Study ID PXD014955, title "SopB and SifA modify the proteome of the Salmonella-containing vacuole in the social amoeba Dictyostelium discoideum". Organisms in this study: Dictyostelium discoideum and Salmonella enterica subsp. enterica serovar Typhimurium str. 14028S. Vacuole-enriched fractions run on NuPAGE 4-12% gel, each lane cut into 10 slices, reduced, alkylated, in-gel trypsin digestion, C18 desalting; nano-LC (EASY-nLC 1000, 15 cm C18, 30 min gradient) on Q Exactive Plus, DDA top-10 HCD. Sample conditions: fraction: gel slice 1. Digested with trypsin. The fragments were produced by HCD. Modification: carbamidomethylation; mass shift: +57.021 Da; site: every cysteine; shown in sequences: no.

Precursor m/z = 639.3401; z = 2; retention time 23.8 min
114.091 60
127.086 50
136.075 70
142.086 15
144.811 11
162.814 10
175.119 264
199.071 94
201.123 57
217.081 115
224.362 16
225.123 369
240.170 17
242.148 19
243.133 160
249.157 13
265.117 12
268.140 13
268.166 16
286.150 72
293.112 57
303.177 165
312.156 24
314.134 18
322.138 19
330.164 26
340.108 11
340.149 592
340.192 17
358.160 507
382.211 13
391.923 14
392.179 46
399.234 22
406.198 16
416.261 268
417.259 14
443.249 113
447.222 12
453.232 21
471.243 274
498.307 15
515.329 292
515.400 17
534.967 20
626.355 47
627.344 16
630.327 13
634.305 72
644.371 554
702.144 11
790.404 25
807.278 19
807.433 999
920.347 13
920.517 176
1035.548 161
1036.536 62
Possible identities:
  (fo)-ITDLYEVLQR (90%)
Monoisotopic mass: 1276.6663 Da | Mass error: -0.5 ppm | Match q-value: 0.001 | Organism: Dictyostelium discoideum | Residues the ladder does not order: none
Assigned peaks: 807.433 = y6 | 340.149 = b3-H2O | 644.371 = y5 | 358.160 = b3 | 225.123 = b2-H2O | 515.329 = y4 | 471.243 = b4 | 416.261 = y3 | 175.119 = y1 | 920.517 = y7 | 303.177 = y2 | 1035.548 = y8 | 243.133 = b2 | 217.081 = internal TD | 443.249 = a4 | 199.071 = internal TD-H2O | 634.305 = b5 | 286.150 = y2-NH3 | 136.075 = imm. Y | 114.091 = a1 | 293.112 = internal YE | 626.355 = y5-H2O | 392.179 = internal DLY | 330.164 = a3 | 790.404 = y6-NH3 | 399.234 = y3-NH3 | 453.232 = b4-H2O | 242.148 = internal LQ | 627.344 = y5-NH3 | 406.198 = internal LYE | 142.086 = b1 | 498.307 = y4-NH3 | 630.327 = p-H2O²⁺ | 265.117 = internal YE-CO